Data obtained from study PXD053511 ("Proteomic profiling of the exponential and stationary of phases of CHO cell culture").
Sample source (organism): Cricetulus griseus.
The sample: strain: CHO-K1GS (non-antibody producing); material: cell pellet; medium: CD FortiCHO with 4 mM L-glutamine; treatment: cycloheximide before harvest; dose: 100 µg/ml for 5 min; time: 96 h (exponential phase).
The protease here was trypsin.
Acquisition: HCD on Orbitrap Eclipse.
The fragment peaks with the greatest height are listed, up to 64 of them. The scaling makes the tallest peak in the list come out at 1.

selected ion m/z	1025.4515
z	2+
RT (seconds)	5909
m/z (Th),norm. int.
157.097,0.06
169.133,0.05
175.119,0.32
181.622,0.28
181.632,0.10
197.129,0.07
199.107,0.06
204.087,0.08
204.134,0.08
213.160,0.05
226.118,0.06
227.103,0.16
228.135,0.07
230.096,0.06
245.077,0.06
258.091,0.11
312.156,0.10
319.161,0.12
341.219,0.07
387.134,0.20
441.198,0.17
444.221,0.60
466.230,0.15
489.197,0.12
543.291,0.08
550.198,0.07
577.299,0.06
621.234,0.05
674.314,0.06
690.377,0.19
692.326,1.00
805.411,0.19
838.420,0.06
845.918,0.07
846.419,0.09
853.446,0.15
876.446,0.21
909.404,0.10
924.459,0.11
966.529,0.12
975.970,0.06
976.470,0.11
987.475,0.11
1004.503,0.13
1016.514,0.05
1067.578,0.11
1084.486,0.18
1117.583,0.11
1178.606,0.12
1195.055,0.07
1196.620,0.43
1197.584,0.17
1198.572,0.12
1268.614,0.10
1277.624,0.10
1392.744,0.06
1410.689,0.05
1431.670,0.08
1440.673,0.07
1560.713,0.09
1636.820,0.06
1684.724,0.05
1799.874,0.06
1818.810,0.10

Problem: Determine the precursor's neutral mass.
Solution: The value is 2048.888 Da, the product of (m/z − 1.00728) and 2.

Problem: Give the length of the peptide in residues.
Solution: 17 residues in total.

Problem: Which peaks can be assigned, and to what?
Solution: 175.119 y1, 387.134 int. PC(+57.02)E, 444.221 y4, 543.291 y5, 550.198 int. PC(+57.02)EY, 621.234 int. PC(+57.02)EYA, 909.404 y15(2+), 924.459 y8, 1084.486 y9, 1197.584 y10, 1268.614 y11, 1431.670 y12, 1560.713 y13

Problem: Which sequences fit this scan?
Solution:
- TMPC(+57.02)EYALC(+57.02)SFFVPGDR, probability 99%